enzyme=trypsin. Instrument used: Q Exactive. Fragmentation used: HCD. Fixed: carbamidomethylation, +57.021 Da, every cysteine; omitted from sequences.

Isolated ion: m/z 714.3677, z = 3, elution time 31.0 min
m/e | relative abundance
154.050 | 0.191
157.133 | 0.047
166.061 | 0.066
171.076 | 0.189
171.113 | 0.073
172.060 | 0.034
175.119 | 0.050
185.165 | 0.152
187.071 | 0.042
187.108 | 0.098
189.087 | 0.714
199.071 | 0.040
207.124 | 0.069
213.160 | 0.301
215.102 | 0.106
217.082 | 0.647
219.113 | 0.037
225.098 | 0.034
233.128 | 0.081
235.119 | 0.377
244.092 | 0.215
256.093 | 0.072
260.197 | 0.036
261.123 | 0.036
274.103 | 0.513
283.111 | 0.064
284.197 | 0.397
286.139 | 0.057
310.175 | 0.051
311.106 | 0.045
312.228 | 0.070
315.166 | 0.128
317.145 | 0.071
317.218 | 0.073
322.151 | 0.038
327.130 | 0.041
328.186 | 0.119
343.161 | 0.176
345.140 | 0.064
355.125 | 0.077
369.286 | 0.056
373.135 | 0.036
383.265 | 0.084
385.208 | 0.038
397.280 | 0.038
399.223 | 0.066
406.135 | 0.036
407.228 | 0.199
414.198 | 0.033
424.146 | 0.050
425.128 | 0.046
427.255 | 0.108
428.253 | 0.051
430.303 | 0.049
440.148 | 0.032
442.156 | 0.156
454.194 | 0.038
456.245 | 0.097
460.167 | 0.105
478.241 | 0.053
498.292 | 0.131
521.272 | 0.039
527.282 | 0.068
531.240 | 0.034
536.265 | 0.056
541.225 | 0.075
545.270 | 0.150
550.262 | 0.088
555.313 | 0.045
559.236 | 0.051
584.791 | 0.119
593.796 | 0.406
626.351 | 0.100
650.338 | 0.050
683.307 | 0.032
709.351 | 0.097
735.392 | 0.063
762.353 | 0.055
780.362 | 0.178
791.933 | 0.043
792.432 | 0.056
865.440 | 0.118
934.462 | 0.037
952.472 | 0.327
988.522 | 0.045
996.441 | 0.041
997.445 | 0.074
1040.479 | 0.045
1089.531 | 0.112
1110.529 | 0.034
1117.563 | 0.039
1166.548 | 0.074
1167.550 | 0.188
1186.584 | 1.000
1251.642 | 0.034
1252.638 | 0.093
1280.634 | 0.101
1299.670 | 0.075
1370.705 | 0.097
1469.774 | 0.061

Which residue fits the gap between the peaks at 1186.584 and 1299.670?
The gap is 113.086, which matches leucine or isoleucine (L/I), residue mass 113.084.

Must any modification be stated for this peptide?
Negative.

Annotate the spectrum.
171.113 is VA internal; 185.165 is VI-CO internal; 187.071 is EG internal; 187.108 is VS internal; 189.087 is a2; 199.071 is b2-H2O; 207.124 is PH-CO internal; 213.160 is VI internal; 215.102 is DV internal; 217.082 is b2; 225.098 is HS internal; 233.128 is PY-CO internal; 235.119 is PH internal; 244.092 is GAD internal; 256.093 is b3-H2O; 261.123 is PY internal; 274.103 is b3; 284.197 is IVA internal; 286.139 is ADV internal; 310.175 is y2; 312.228 is VIV internal; 317.145 is a4; 322.151 is PHS internal; 327.130 is b4-H2O; 328.186 is DVI internal; 343.161 is GADV internal; 345.140 is b4; 373.135 is EGAD internal; 383.265 is VIVA internal; 397.280 is IVAI internal; 399.223 is ADVI internal; 407.228 is y3; 427.255 is DVIV internal; 442.156 is b5-H2O; 460.167 is b5; 478.241 is PHSGV internal; 521.272 is y4; 531.240 is a6; 536.265 is y10-H2O²⁺; 541.225 is b6-H2O; 545.270 is y10²⁺; 559.236 is b6; 584.791 is y11-H2O²⁺; 593.796 is y11²⁺; 650.338 is y12²⁺; 709.351 is y6; 735.392 is y14²⁺; 791.933 is y15²⁺; 792.432 is y15²⁺ 13C; 865.440 is y8; 934.462 is y9-H2O; 952.472 is y9; 1089.531 is y10; 1186.584 is y11; 1299.670 is y12; 1370.705 is y13; 1469.774 is y14

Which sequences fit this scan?
SEGADVIVAIPHSGVSTNPYK - near certain, 99%